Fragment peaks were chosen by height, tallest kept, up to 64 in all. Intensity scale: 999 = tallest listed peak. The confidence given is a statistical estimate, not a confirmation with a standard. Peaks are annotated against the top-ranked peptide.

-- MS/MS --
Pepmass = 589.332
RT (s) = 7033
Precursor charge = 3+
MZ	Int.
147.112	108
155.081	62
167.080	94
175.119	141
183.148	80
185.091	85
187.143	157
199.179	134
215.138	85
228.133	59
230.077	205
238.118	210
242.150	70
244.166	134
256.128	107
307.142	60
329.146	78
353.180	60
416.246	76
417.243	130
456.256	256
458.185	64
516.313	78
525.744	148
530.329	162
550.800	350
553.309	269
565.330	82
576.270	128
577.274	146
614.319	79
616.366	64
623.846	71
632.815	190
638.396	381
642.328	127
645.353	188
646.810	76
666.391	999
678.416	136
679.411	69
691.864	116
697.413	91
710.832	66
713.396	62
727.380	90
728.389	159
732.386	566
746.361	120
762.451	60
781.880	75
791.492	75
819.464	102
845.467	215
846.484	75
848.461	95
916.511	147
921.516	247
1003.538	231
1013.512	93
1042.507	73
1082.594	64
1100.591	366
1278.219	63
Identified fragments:
167.080,int PS-H2O
175.119,y1
185.091,int PS
238.118,int PSA-H2O
256.128,int PSA
417.243,y3
456.256,b3
530.329,y4
550.800,y10^2
553.309,b4
638.396,a5
645.353,y5
666.391,b5
732.386,y6
845.467,y7
916.511,y8
921.516,b8
1003.538,y9
1100.591,y10
Possible peptides: {"[Carbamidomethyl]-RIEPIPSALSDIIER": "moderate, 65%", "RIE[Carbamidomethyl]PIPSALSDIIER": "very weak, 10%"}

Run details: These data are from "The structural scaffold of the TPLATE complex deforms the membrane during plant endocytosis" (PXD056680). Sample from Arabidopsis thaliana. Enzyme used for proteolysis: trypsin.